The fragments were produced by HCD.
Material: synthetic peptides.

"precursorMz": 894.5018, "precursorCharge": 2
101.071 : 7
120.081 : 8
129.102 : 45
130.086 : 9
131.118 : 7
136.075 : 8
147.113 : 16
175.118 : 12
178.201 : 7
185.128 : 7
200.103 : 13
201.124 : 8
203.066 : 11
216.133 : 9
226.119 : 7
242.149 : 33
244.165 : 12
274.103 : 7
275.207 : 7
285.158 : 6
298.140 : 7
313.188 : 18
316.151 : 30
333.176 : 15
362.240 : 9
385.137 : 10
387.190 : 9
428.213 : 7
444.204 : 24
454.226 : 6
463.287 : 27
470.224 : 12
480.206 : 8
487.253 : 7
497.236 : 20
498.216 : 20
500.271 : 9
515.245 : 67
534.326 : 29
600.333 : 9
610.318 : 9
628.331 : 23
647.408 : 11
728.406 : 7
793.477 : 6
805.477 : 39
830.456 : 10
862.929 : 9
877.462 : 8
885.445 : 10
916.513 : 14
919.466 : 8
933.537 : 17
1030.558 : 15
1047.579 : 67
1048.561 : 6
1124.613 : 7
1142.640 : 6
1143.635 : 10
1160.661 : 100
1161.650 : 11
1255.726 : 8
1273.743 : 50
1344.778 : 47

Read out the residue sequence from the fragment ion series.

The precursor has m/z 894.5018 and charge 2+, which gives a neutral mass of 1786.989 Da.

From the C-terminus, the y series, with water plus one proton (19.018) as its origin:
y1 147.113: +128.095 = K
y2 275.207: +128.094 = K
y3 362.240: +87.033 = S
y4 463.287: +101.047 = T
y5 534.326: +71.039 = A
y6 647.408: +113.082 = L/I
y8 805.477: +158.069 = perhaps A + S, or G + T (order unknown)
y9 933.537: +128.060 = Q
y10 1047.579: +114.042 = N
y11 1160.661: +113.082 = L/I
y12 1273.743: +113.082 = L/I
y13 1344.778: +71.035 = A
Step from the final y ion to the whole peptide (MH+): 443.22 = a stretch that the mass alone does not identify

In the b series, reading runs from the N-terminus and begins at a proton (1.007):
b2 203.066: +202.059 = perhaps A + M, or D + S (order unknown)
b3 316.151: +113.085 = L/I
b4 444.204: +128.053 = Q
b5 515.245: +71.041 = A
b6 628.331: +113.086 = L/I

That gives [gap 202.059]LQALLNQ[gap 158.069]LATSKK; these steps do not settle the rest. L stands for leucine or isoleucine, which have the same mass.

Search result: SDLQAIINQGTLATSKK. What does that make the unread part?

202.059 = SD (calculated 202.059)
158.069 = GT (calculated 158.069)
Whole peptide: calculated 1786.979 Da, measured 1786.989.

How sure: 0.90
Identified fragments: 101.071: Imm-Q; 129.102: y1-18; 130.086: y1-17; 147.113: y1; 185.128: internal AI; 200.103: internal QA; 203.066: b2; 216.133: internal SK; 242.149: internal LQ; 275.207: y2; 298.140: b3-18; 313.188: internal LQA; 316.151: b3; 362.240: y3; 428.213: internal DLQA; 444.204: b4; 463.287: y4; 487.253: a5; 497.236: b5-18; 498.216: b5-17; 515.245: b5; 534.326: y5; 600.333: a6; 610.318: b6-18; 628.331: b6; 647.408: y6; 728.406: y14-17(2+); 805.477: y8; 916.513: y9-17; 933.537: y9; 1030.558: y10-17; 1047.579: y10; 1143.635: y11-17; 1160.661: y11; 1255.726: y12-18; 1273.743: y12; 1344.778: y13